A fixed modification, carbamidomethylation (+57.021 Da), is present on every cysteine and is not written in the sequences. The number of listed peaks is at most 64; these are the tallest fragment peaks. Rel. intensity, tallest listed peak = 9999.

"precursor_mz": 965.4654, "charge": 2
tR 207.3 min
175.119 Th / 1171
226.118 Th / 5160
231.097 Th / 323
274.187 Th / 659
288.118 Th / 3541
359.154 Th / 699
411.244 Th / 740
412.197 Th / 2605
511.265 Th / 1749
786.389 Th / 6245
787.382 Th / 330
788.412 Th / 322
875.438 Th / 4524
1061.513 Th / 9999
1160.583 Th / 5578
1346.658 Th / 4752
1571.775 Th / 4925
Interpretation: TEGAPQWVWSTFEHVR (prob. 99%)
Elemental formula: C89H124N24O25 | Mass error: -0.4 ppm | Matched intensity: 99% | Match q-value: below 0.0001 | From protein: Cytochrome C (PP_1659, Q88MB5) | Organism: Pseudomonas putida | Precursor neutral mass: 1928.916 Da
Interpreted peaks:
| m/z | ion |
|---|---|
| 175.12 | y1 |
| 226.12 | internal-PQ |
| 231.10 | b2 |
| 274.19 | y2 |
| 288.12 | b3 |
| 359.15 | b4 |
| 411.24 | y3 |
| 412.20 | internal-PQW |
| 511.27 | internal-PQWV |
| 786.39 | y12²⁺ |
| 875.44 | y7 |
| 1061.51 | y8 |
| 1160.58 | y9 |
| 1346.66 | y10 |
| 1571.78 | y12 |

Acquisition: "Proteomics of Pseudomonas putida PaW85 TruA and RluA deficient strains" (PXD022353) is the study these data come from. Species: Pseudomonas putida KT2440. The sample: strain: PaW85 (KT2440 isogenic); material: whole cells; genotype: rluA deletion; medium: M9 glucose + casamino acids; time: mid-log phase. Protein cleavage by trypsin. MS instrument: LTQ Orbitrap XL.